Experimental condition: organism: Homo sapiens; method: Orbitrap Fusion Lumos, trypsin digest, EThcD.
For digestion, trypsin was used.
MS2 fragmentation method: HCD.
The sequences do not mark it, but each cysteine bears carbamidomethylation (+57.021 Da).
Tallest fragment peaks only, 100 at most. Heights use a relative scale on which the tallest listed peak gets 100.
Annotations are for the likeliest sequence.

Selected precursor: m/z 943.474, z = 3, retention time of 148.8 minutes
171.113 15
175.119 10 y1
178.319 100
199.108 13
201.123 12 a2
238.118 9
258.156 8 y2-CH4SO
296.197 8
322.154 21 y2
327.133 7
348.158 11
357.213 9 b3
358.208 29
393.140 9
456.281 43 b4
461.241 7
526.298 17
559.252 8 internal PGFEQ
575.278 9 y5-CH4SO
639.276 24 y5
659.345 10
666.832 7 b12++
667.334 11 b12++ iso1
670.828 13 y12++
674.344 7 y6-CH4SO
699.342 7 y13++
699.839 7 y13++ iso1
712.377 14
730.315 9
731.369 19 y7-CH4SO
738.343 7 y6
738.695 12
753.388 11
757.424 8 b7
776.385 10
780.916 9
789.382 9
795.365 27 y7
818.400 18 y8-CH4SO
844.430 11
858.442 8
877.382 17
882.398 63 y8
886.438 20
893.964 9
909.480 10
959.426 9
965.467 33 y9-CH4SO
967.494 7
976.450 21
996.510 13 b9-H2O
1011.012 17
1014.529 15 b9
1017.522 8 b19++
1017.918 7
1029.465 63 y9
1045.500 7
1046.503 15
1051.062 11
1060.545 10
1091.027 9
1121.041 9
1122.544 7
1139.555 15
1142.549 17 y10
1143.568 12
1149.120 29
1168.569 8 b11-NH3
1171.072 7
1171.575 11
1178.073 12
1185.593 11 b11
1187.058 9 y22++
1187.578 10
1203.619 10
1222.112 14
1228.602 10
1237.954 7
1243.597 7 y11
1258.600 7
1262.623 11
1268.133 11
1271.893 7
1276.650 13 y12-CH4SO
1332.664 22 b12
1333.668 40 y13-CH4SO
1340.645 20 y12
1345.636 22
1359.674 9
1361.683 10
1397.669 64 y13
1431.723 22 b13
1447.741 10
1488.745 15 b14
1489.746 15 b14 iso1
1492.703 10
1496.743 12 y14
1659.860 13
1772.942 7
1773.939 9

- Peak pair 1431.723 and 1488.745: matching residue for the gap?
  The distance between the peaks is 57.022, which fits the residue mass of glycine (G), 57.021.

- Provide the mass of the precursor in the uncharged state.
  Multiplying (m/z − 1.00728) by 3 gives a neutral mass of 2827.400 Da.

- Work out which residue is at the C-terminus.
  Arginine, symbol R.

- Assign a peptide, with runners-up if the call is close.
  * DIKVPGFEQGNFVGPTLFSGVTTDM(+15.99)R (99%)